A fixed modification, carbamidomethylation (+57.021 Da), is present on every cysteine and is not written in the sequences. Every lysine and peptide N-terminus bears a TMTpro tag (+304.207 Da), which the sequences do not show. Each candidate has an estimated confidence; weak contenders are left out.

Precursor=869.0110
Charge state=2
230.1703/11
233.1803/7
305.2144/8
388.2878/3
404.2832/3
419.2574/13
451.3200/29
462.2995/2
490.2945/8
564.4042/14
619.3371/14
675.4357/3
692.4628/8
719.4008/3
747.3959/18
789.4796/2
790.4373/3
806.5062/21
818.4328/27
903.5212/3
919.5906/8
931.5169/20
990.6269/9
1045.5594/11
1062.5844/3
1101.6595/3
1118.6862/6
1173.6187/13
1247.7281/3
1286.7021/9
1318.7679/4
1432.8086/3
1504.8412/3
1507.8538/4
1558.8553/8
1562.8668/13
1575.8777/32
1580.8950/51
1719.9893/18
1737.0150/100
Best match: NAEQAINQLK
Assignment confidence: 99%
Not ruled out: n/a
Formula: C63[13C]14H131N17[15N]4O23; Matched intensity: 69%; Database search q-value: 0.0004; From protein: Kinectin isoform X1 (KTN1, A0A9F2NVD8); Location: 478-487; Taxon: Python bivittatus; Precursor neutral mass: 1736.007 Da
Ions assigned: 1737.0150 (precursor), 451.3200 (y1), 818.4328 (b5), 806.5062 (y4), 931.5169 (b6), 747.3959 (b4), 564.4042 (y2), 619.3371 (b3), 419.2574 (b1), 1173.6187 (b8), 1045.5594 (b7), 1286.7021 (b9), 990.6269 (y6), 305.2144 (whole tag), 919.5906 (y5), 490.2945 (b2), 692.4628 (y3), 1118.6862 (y7), 1318.7679 (y9), 1247.7281 (y8), 790.4373 (a5), 675.4357 (y3-NH3), 903.5212 (a6), 719.4008 (a4), 1101.6595 (y7-NH3), 789.4796 (y4-NH3), 462.2995 (a2)

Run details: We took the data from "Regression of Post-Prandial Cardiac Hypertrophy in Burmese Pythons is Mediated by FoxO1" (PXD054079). The sample derives from Python bivittatus. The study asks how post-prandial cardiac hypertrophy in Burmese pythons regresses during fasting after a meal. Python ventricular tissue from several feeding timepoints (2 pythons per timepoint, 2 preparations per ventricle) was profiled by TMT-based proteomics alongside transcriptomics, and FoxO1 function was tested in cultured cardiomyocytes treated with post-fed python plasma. Recorded for this sample: material: heart ventricle tissue; mixed: pooled feeding timepoints (TMT multiplex). The digest was prepared with trypsin. The mass spectrometer was Q Exactive HF-X. Note that fragments of known charge are reported as if singly charged.